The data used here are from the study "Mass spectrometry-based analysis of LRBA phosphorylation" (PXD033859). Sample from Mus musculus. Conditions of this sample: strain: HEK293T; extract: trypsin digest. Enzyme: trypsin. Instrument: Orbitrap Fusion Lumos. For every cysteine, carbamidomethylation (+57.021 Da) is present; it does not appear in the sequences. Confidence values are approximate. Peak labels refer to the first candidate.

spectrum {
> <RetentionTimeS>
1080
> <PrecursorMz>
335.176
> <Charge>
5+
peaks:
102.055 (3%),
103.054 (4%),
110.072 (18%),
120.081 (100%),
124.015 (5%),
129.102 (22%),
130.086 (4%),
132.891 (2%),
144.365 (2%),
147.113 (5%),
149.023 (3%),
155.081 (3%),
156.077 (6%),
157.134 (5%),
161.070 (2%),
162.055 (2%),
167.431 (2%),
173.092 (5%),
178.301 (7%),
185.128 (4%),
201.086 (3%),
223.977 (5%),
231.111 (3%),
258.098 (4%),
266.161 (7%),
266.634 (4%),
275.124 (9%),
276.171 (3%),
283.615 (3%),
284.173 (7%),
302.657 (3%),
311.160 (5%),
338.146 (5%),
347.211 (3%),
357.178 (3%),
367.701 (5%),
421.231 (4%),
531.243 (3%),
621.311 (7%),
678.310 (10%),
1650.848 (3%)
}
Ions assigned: 147.113 [y1 +K] | 284.173 [y2 +H] | 421.231 [y3 +H] | 621.311 [y5 +AE] | 311.160 [y5++] | 367.701 [y6++ +L] | 276.171 [b2 +FK] | 347.211 [b3 +A] | 678.310 [b6 +ESD] | 129.102 [y1-H2O] | 130.086 [y1-NH3] | 266.161 [y2-H2O] | 266.634 [y4-H2O++] | 157.134 [internal LA-CO] | 173.092 [internal AE-CO] | 185.128 [internal LA] | 201.086 [internal AE] | 275.124 [internal HH] | 338.146 [internal AEH] | 102.055 [imm. E] | 110.072 [imm. H] | 120.081 [imm. F]
Best match: FKAESDLFLAEHHK (near certain, 99%)
Modifications: none; Formula: C77H114N20O22; Bonds covered: 8 of 13; From protein: Lipopolysaccharide-responsive and beige-like anchor protein (Lrba, Q9ESE1); Position in protein: 392-405